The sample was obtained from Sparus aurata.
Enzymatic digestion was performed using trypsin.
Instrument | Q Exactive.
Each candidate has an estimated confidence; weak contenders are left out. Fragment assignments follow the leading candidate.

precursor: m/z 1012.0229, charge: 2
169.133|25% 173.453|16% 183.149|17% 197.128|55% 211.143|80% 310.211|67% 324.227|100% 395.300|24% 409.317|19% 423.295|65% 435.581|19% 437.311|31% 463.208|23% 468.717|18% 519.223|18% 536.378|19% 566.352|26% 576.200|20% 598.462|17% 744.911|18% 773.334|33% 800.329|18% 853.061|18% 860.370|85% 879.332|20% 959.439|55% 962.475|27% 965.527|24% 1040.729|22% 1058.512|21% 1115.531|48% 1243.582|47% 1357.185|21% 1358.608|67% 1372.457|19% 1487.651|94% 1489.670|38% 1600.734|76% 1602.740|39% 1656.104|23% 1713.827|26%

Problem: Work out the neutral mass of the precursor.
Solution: Evaluating 2 × (m/z − 1.00728) gives 2022.031 Da.

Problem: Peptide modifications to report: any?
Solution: Yes. Modification list: carbamidomethylation on C15.

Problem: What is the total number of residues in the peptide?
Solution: Number of residues: 17.

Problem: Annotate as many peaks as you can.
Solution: 463.208 y3 +C[Carbamidomethyl]QR; 773.334 y5 +YF; 860.370 y6 +S; 959.439 y7 +V; 1058.512 y8 +V; 1115.531 y9 +G; 1243.582 y10 +Q; 1358.608 y11 +D; 1487.651 y12 +E; 1600.734 y13 +L; 1713.827 y14 +L; 962.475 y16 2+ +PL; 197.128 b2 +VP; 310.211 b3 +L; 423.295 b4 +L; 536.378 b5 +L; 965.527 b9; 169.133 a2; 395.300 a4; 183.149 internal PL-CO; 211.143 internal PL; 324.227 internal PLL; 437.311 internal PLLL; 566.352 internal PLLLE

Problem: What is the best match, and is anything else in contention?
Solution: VPLLLEDQGVVSYFC[Carbamidomethyl]QR
Estimated confidence: 0.99

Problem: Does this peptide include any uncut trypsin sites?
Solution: Missed cleavages: none.

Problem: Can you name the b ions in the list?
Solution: b2, b3, b4, b5 and b9.

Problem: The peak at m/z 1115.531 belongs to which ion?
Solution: The signal at m/z 1115.531 corresponds to y9, namely the last 9 residues (GVVSYFCQR), charge 1+.